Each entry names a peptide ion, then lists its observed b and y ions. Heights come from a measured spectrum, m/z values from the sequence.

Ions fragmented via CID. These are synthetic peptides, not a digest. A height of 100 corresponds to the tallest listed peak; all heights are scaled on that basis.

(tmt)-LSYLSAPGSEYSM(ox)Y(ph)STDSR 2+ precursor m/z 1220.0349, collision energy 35
343.25 2 b1
377.18 2 y3
430.29 12 b2
478.23 2 y4
565.26 13 y5
593.35 31 b3
706.43 45 b4
739.76 1 y12 2+
788.29 2 y13 2+
793.47 65 b5
808.29 5 y6
864.50 100 b6
955.32 3 y7
961.56 4 b7
1005.40 1 y17 2+
1018.58 9 b8
1042.35 10 y8
1048.91 2 y18 2+
1105.61 8 b9
1205.42 10 y9
1234.65 15 b10
1334.46 2 y10
1397.71 16 b11
1421.49 6 y11
1478.51 17 y12
1484.75 7 b12
1575.57 79 y13
1631.78 4 b13
1646.60 9 y14
1733.64 17 y15
1846.72 7 y16
1874.81 2 b14

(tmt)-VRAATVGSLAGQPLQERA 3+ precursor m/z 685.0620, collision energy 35
357.20 2 y6 2+
486.30 12 b8 2+
503.26 2 y4
542.84 19 b9 2+
556.38 2 b3
578.36 24 b10 2+
606.87 7 b11 2+
613.83 14 y12 2+
616.34 7 y5
627.41 10 b4
670.90 31 b12 2+
713.39 36 y6
775.96 5 b14 2+
784.92 100 y16 2+
827.53 14 b6
839.99 5 b15 2+
841.45 5 y7
884.55 2 b7
898.47 17 y8
904.52 5 b16 2+
969.51 12 y9
971.58 7 b8
1084.67 2 b9

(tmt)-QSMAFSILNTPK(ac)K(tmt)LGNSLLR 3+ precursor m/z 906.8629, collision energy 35
288.20 5 y2
301.68 3 y5 2+
330.20 7 y6 2+
358.23 17 b1
401.29 4 y3
445.26 18 b2
488.32 11 y4
565.37 8 y8 2+
576.30 30 b3
602.36 13 y5
647.34 32 b4
650.42 4 y9 2+
659.38 41 y6
698.95 100 y10 2+
749.47 36 y11 2+
772.47 37 y7
794.41 44 b5
795.43 17 b12 2+
806.49 49 y12 2+
863.03 51 y13 2+
881.44 48 b6
919.57 11 y14 2+
963.09 33 y15 2+
974.06 43 b13 2+
994.52 36 b7
1030.60 52 b14 2+
1036.63 45 y16 2+
1059.11 10 b15 2+
1072.14 44 y17 2+
1107.61 46 b8
1116.13 20 b16 2+
1129.73 19 y8
1137.66 29 y18 2+
1159.65 9 b17 2+
1181.18 71 y19 2+
1216.19 18 b18 2+
1221.65 26 b9
1272.73 83 b19 2+
1299.83 6 y9
1322.70 19 b10
1396.88 64 y10
1497.93 11 y11
1589.86 3 b12
1611.97 14 y12
1725.06 6 y13
1838.14 3 y14
1925.17 1 y15

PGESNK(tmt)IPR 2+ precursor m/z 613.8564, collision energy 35
175.12 2 y1
272.17 14 y2
284.12 4 b3
371.16 3 b4
371.76 5 y4 2+
385.26 6 y3
421.73 14 b6 2+
428.78 5 y5 2+
472.30 100 y6 2+
478.27 9 b7 2+
485.20 3 b5
526.80 4 b8 2+
536.82 16 y7 2+
565.33 24 y8 2+
742.51 4 y4
842.46 16 b6
856.56 4 y5
943.59 5 y6
955.54 36 b7
1052.59 11 b8
1072.63 24 y7
1129.65 3 y8

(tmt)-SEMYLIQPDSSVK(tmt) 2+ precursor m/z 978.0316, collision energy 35
317.20 2 b1
376.28 21 y1
431.25 2 y6 2+
446.24 14 b2
475.34 7 y2
562.38 4 y3
577.29 15 b3
649.41 65 y4
740.35 35 b4
755.41 3 y11 2+
764.44 10 y5
819.93 3 y12 2+
853.43 66 b5
861.49 100 y6
966.52 34 b6
989.55 11 y7
1094.58 75 b7
1102.63 27 y8
1191.63 2 b8
1215.71 16 y9
1306.66 21 b9
1378.78 9 y10
1393.69 1 b10
1480.72 2 b11
1509.82 5 y11
1579.79 5 b12
1638.86 1 y12

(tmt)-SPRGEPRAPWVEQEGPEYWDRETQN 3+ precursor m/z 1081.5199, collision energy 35
378.71 1 b5 2+
505.29 5 b7 2+
540.81 4 b8 2+
570.36 6 b3
627.38 7 b4
647.31 18 y5
669.29 4 y10 2+
682.38 4 b10 2+
731.91 4 b11 2+
756.42 77 b5
762.34 1 y6
796.43 35 b12 2+
826.35 1 y13 2+
853.47 1 b6
860.46 8 b13 2+
890.87 2 y14 2+
924.98 57 b14 2+
940.41 2 y15 2+
948.42 4 y7
953.49 13 b15 2+
1002.02 5 b16 2+
1009.57 2 b7
1033.45 4 y16 2+
1066.54 8 b17 2+
1111.48 7 y8
1148.07 5 b18 2+
1177.66 2 b9
1240.52 4 y9
1244.07 80 y20 2+
1298.62 100 b20 2+
1308.59 2 y21 2+
1337.10 2 y22 2+
1337.58 8 y10
1376.68 6 b21 2+
1394.60 15 y11
1463.68 1 y24 2+
1523.64 1 y12
1591.85 1 b12
1651.70 2 y13

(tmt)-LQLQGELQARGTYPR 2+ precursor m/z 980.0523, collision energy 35
343.25 10 b1
435.24 4 y3
471.31 12 b2
536.28 3 y4
584.40 11 b3
593.30 17 y5
683.90 4 b10 2+
688.36 3 y12 2+
712.46 11 b4
744.90 11 y13 2+
762.94 10 b12 2+
769.48 8 b5
808.93 53 y14 2+
820.44 10 y7
844.47 17 b13 2+
893.00 21 b14 2+
898.52 25 b6
948.50 100 y8
1011.60 7 b7
1061.59 17 y9
1139.66 3 b8
1190.63 1 y10
1210.70 6 b9
1247.65 7 y11
1366.80 12 b10
1375.71 3 y12
1423.82 1 b11
1488.79 12 y13
1524.87 3 b12
1616.85 15 y14
1687.93 8 b13
1784.99 7 b14

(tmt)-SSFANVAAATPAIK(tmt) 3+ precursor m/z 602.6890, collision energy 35
245.18 1 y2 2+
329.23 28 y4 2+
376.28 60 y1
379.75 7 y5 2+
404.23 2 b2
415.27 1 y6 2+
450.79 1 y7 2+
486.31 3 y8 2+
489.36 57 y2
535.84 3 y9 2+
551.30 13 b3
560.40 15 y3
592.86 49 y10 2+
622.34 3 b4
628.38 3 y11 2+
657.45 100 y4
701.92 4 y12 2+
736.38 8 b5
745.43 2 y13 2+
758.50 14 y5
829.53 10 y6
835.45 6 b6
900.57 3 y7
906.49 8 b7
971.61 1 y8
977.53 9 b8
1048.56 5 b9
1149.61 9 b10

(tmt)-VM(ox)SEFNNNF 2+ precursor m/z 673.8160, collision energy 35
280.13 20 y2
329.24 15 b1
394.17 20 y3
476.27 45 b2
508.22 55 y4
563.31 10 b3
655.28 95 y5
692.35 85 b4
784.33 10 y6
839.42 100 b5
871.36 5 y7
953.46 65 b6
1018.39 5 y8
1067.50 55 b7
1181.55 10 b8